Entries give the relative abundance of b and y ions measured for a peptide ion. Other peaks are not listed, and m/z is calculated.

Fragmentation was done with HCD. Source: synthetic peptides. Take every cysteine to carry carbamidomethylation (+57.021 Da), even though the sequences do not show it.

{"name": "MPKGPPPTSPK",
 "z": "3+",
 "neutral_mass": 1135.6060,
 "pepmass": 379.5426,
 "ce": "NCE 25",
 "ms2": [[908.520, 3, "y9"], [893.455, 1, "b9"], [806.423, 1, "b8"], [780.425, 47, "y8"], [723.404, 9, "y7"], [626.351, 21, "y6"], [529.298, 80, "y5"], [511.270, 27, "b5"], [503.290, 100, "y10²⁺"], [454.764, 19, "y9²⁺"], [432.245, 13, "y4"], [414.217, 5, "b4"], [403.715, 1, "b8²⁺"], [390.716, 1, "y8²⁺"], [362.205, 4, "y7²⁺"], [357.195, 1, "b3"], [353.191, 2, "b7²⁺"], [331.198, 11, "y3"], [313.679, 5, "y6²⁺"], [304.665, 15, "b6²⁺"], [265.153, 1, "y5²⁺"], [256.138, 23, "b5²⁺"], [244.166, 19, "y2"], [229.101, 1, "b2"], [147.113, 2, "y1"]]}

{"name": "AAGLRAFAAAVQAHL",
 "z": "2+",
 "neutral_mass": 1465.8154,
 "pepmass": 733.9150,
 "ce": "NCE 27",
 "ms2": [[1198.669, 100, "b13"], [1154.643, 1, "y11"], [1127.632, 37, "b12"], [999.573, 36, "b11"], [998.542, 3, "y10"], [927.505, 3, "y9"], [900.505, 28, "b10"], [829.468, 10, "b9"], [780.436, 4, "y8"], [758.431, 6, "b8"], [709.399, 5, "y7"], [698.396, 1, "y14²⁺"], [687.394, 4, "b7"], [668.368, 96, "b14²⁺"], [662.878, 2, "y13²⁺"], [638.362, 5, "y6"], [599.838, 16, "b13²⁺"], [567.325, 6, "y5"], [564.320, 15, "b12²⁺"], [540.325, 2, "b6"], [500.290, 15, "b11²⁺"], [469.288, 3, "b5"], [468.257, 17, "y4"], [450.756, 14, "b10²⁺"], [415.238, 5, "b9²⁺"], [340.198, 32, "y3"], [313.187, 2, "b4"], [269.161, 90, "y2"], [200.103, 2, "b3"]]}

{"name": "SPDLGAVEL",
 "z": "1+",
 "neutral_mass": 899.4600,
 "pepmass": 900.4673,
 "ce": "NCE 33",
 "ms2": [[813.435, 1, "y8"], [769.373, 5, "b8"], [640.330, 18, "b7"], [601.356, 1, "y6"], [541.262, 66, "b6"], [488.271, 1, "y5"], [470.225, 27, "b5"], [413.203, 20, "b4"], [360.213, 2, "y3"], [300.119, 100, "b3"], [261.145, 5, "y2"], [185.092, 13, "b2"], [132.102, 1, "y1"]]}

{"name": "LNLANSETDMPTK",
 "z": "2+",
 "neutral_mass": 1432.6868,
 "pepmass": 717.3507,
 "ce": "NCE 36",
 "ms2": [[1206.567, 6, "y11"], [1093.483, 20, "y10"], [1022.446, 21, "y9"], [908.403, 15, "y8"], [821.371, 6, "y7"], [692.328, 13, "y6"], [591.281, 8, "y5"], [476.254, 31, "y4"], [345.213, 72, "y3"], [341.218, 18, "b3"], [248.160, 9, "y2"], [228.134, 100, "b2"], [147.113, 23, "y1"]]}

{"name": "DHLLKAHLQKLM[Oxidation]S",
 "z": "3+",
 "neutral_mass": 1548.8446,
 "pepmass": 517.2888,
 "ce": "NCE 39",
 "ms2": [[872.466, 3, "y7"], [815.452, 2, "b7"], [735.407, 4, "y6"], [678.393, 3, "b6"], [649.391, 4, "b11²⁺"], [649.387, 4, "y11²⁺"], [622.323, 4, "y5"], [592.849, 4, "b10²⁺"], [592.845, 4, "y10²⁺"], [528.801, 2, "b9²⁺"], [494.264, 5, "y4"], [479.261, 5, "b4"], [472.255, 4, "y8²⁺"], [464.772, 2, "b8²⁺"], [436.737, 4, "y7²⁺"], [408.230, 3, "b7²⁺"], [366.177, 30, "b3"], [253.093, 100, "b2"], [240.134, 9, "b4²⁺"], [106.050, 17, "y1"]]}